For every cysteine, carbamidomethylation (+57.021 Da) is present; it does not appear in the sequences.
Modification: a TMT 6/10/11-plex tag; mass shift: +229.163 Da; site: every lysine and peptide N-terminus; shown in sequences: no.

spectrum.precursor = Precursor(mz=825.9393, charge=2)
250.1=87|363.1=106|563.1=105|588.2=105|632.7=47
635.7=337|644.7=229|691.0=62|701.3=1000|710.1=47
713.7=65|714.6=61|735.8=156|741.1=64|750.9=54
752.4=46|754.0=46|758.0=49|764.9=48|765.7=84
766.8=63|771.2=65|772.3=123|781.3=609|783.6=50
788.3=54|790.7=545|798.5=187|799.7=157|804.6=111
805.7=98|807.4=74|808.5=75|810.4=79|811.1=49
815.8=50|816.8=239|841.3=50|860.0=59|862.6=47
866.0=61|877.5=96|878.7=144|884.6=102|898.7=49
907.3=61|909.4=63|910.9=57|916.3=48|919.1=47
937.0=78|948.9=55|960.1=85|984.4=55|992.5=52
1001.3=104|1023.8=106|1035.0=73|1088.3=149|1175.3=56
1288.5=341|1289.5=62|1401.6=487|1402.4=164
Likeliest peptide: IQFNDLQSLLCA
Match probability: 0.99
Modifications: only the fixed ones; Elemental formula: C70[13C]4H120N17[15N]O22S; Error: -0.6 ppm; Backbone bonds with an ion: 4 of 11; Organism: Mus musculus; Observed mass: 1649.864 Da; Specificity: one end was not made by the enzyme
Peaks accounted for:
y2 250.1
y3 363.1
y5 563.1
precursor-H2O^2 816.8
b7 1088.3
b8 1175.3
b9 1288.5
b9 M+1 1289.5
b10 1401.6
b10 M+1 1402.4

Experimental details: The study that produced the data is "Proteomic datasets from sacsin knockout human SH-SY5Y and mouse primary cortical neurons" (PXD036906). Derived from Mus musculus. Peptides were produced with trypsin as the protease. For these spectra the fragmentation method was CID. Fragment tolerance: 0.5 m/z.